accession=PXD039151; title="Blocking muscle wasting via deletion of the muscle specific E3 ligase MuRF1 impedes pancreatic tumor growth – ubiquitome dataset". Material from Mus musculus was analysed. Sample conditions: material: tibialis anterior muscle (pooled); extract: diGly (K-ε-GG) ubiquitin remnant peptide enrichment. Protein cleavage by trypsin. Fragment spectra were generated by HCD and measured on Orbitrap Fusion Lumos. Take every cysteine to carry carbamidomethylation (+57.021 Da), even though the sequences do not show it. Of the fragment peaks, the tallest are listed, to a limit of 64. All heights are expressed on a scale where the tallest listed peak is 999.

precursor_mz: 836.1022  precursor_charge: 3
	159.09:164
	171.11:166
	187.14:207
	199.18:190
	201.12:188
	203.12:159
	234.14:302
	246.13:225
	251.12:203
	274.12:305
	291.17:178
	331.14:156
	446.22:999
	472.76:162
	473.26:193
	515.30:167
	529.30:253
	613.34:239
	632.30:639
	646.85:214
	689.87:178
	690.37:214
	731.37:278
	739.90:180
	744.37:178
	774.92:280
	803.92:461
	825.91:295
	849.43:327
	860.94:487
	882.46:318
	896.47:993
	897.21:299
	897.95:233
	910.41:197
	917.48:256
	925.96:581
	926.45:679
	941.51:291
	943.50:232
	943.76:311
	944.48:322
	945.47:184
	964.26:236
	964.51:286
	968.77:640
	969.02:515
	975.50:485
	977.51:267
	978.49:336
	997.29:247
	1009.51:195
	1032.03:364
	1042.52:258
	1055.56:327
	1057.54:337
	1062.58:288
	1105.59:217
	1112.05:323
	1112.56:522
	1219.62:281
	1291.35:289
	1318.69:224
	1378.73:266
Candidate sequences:
1. GIICLVSIYGTHHNPIVWPDSK: 0.99
PTMs: only the fixed ones | Elemental formula: C115H176N30O31S | Calculated monoisotopic mass: 2505.2839 Da | Precursor mass error: +0.4 ppm | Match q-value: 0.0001 | Measured neutral mass: 2505.285 Da | Residues whose order the peaks leave open: G1-I2, G10-H13, P15-I16, P19-D20, S21-K22
Identified fragments:
- y2, 234.14
- y4, 446.22
- y5, 632.30
- y6, 731.37
- y8, 941.51
- y9, 1055.56
- y13++, 744.37
- y14++, 825.91
- y15++, 882.46
- y16++, 925.96
- y17++, 975.50
- y18++, 1032.03
- y19++, 1112.05
- b2, 171.11
- immonium W, 159.09